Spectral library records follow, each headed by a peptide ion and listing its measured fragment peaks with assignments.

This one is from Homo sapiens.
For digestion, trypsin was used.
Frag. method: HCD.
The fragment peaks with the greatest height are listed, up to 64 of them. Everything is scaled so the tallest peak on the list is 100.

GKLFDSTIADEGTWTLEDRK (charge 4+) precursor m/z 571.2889
1. 101.071/7
2. 102.055/23 Imm-E
3. 104.053/13
4. 110.071/17
5. 112.087/6 Imm-R-NH3
6. 120.081/100 Imm-F
7. 123.080/7
8. 129.065/6
9. 129.102/92 y1-H2O+
10. 130.065/37
11. 130.086/22 y1-NH3+
12. 136.075/55
13. 143.118/27
14. 147.112/33 y1+
15. 157.133/7 internal-IA-CO
16. 159.076/20 internal-GT
17. 159.091/26 Imm-W
18. 159.112/13
19. 171.112/14
20. 175.119/32
21. 183.113/7
22. 185.127/14 internal-IA
23. 185.165/8
24. 186.087/33
25. 186.123/18 b2+
26. 187.071/13 internal-AD
27. 187.107/7
28. 187.144/23 internal-TI-CO
29. 199.180/14
30. 201.123/17
31. 215.139/6 internal-TI
32. 217.081/15 internal-DE-CO
33. 219.149/14
34. 233.164/15
35. 240.097/21
36. 245.076/14 internal-DE
37. 249.097/8
38. 258.108/14
39. 302.098/6 internal-DEG
40. 303.212/21 y2+
41. 306.701/7
42. 383.156/8
43. 418.237/16 y3+
44. 474.251/7 y7++
45. 547.280/17 y4+
46. 553.282/18 y9++
47. 564.280/13
48. 599.878/6
49. 617.803/23 b12++
50. 660.363/18 y5+
51. 667.313/7
52. 674.441/7
53. 675.311/17 y11++
54. 702.327/7 y12-NH3++
55. 704.676/6
56. 710.836/57 y12++
57. 731.361/21 b7-H2O+
58. 749.383/25 b7+
59. 750.376/6
60. 761.415/30 y6+
61. 876.964/19
62. 947.479/20 y7+
63. 948.495/12
64. 1105.552/11 y9+
Reliability: almost certain, 99%